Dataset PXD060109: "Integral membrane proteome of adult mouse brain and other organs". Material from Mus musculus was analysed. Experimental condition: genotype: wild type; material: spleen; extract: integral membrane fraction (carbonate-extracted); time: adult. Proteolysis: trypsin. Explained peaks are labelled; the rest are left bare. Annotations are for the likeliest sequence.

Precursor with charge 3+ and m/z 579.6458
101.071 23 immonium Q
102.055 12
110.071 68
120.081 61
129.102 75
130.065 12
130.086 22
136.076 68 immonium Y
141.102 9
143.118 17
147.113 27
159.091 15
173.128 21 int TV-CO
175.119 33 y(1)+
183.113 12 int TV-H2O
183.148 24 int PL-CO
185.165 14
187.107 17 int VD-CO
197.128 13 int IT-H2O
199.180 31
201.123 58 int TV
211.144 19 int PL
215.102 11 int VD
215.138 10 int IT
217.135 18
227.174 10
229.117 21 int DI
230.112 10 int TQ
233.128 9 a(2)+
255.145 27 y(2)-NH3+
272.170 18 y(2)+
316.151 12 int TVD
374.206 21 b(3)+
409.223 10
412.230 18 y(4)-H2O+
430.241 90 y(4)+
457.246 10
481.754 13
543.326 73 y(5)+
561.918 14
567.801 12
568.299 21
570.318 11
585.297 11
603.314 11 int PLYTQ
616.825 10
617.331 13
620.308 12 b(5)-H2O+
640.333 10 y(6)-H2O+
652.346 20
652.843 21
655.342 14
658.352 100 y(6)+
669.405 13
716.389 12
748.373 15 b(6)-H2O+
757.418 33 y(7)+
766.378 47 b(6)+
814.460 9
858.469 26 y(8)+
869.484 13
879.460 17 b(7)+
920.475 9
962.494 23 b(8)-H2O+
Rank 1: YPLYTQITVDIGTPR
Confidence: 0.99
Other candidates: none
PTMs: none | Monoisotopic mass: 1735.9145 Da | Precursor mass error: +0.6 ppm | Explained intensity: 59% | Cleavages seen: 9 of 14 | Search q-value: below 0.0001 | Source protein: Beta-1,4-galactosyltransferase 1 (B4galt1, P15535) | Neutral mass: 1735.916 Da | Order not shown by the fragments: Y1-L3, Y4-Q6, G12-T13